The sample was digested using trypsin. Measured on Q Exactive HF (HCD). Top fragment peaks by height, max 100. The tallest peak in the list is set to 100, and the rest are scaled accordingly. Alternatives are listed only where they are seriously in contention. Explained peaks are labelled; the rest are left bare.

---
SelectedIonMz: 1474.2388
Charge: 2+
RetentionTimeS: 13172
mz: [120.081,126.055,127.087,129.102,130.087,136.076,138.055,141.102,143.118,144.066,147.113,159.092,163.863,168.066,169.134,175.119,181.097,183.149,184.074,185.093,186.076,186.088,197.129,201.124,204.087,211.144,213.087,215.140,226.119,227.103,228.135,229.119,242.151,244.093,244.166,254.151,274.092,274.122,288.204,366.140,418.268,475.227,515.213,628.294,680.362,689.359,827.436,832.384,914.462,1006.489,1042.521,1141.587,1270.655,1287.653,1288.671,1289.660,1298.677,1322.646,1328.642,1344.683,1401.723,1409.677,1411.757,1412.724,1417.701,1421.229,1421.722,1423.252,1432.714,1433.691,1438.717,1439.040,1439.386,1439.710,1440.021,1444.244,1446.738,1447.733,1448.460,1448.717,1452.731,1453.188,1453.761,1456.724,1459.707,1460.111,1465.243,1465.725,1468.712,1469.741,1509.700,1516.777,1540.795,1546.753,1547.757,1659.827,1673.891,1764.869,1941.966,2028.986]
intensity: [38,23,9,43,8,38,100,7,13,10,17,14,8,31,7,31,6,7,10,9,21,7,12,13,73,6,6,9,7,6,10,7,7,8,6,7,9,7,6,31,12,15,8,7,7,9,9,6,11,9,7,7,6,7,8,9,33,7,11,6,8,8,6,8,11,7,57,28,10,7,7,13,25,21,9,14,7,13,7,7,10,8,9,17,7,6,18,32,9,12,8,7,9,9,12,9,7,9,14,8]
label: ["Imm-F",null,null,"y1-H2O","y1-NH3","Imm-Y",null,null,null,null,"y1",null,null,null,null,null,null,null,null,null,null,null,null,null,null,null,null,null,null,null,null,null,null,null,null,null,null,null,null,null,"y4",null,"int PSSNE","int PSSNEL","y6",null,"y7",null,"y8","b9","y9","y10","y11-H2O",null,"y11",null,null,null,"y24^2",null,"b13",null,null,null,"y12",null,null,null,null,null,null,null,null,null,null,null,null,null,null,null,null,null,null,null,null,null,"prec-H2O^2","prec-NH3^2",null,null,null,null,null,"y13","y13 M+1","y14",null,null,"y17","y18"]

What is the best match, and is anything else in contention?
YKPSSNELSPNAIEEFVQSFFDGTLK
Confidence: confident

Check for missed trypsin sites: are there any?
It has none.